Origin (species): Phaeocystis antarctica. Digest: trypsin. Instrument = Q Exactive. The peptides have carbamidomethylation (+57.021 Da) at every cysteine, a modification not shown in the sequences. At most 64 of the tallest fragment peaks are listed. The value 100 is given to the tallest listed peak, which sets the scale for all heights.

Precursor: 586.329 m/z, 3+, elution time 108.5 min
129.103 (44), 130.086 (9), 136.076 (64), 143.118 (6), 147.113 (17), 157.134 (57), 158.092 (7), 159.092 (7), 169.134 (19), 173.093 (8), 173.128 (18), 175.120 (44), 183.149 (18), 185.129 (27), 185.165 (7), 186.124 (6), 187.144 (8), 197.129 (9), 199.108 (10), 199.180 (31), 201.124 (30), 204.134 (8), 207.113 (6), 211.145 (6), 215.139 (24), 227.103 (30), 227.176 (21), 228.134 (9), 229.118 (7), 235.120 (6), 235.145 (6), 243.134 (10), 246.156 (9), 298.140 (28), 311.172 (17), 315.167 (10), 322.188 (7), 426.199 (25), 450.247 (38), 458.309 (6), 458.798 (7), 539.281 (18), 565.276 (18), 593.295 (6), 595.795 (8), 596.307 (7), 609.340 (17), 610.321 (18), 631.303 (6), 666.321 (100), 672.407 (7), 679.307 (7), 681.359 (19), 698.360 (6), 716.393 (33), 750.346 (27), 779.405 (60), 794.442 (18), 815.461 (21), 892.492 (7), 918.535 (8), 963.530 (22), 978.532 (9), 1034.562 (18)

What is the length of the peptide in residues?
A total of 16 residues.

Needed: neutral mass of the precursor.
The neutral mass is 1755.965 Da, from (m/z − 1.00728) × 3.

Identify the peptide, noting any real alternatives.
ALPEAQLAALITDQFR (90%)

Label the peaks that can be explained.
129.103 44 none
130.086 9 none
136.076 64 none
143.118 6 none
147.113 17 none
157.134 57 a2
158.092 7 y1-NH3
159.092 7 none
169.134 19 none
173.093 8 none
173.128 18 none
175.120 44 y1
183.149 18 none
185.129 27 b2
185.165 7 none
186.124 6 none
187.144 8 none
197.129 9 none
199.108 10 none
199.180 31 none
201.124 30 none
204.134 8 none
207.113 6 none
211.145 6 none
215.139 24 none
227.103 30 none
227.176 21 none
228.134 9 none
229.118 7 none
235.120 6 none
235.145 6 none
243.134 10 none
246.156 9 none
298.140 28 int PEA
311.172 17 none
315.167 10 none
322.188 7 y2
426.199 25 int PEAQ
450.247 38 y3
458.309 6 none
458.798 7 none
539.281 18 int PEAQL
565.276 18 y4
593.295 6 b6-NH3
595.795 8 none
596.307 7 none
609.340 17 none
610.321 18 b6
631.303 6 none
666.321 100 y5
672.407 7 none
679.307 7 none
681.359 19 none
698.360 6 none
716.393 33 none
750.346 27 none
779.405 60 y6
794.442 18 b8
815.461 21 none
892.492 7 y7
918.535 8 none
963.530 22 y8
978.532 9 none
1034.562 18 y9

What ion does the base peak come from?
m/z 666.321 corresponds to y5, i.e. the last 5 residues (TDQFR), charge 1+.

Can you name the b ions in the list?
b2, b6 and b8.

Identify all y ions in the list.
y1, y2, y3, y4, y5, y6, y7, y8 and y9.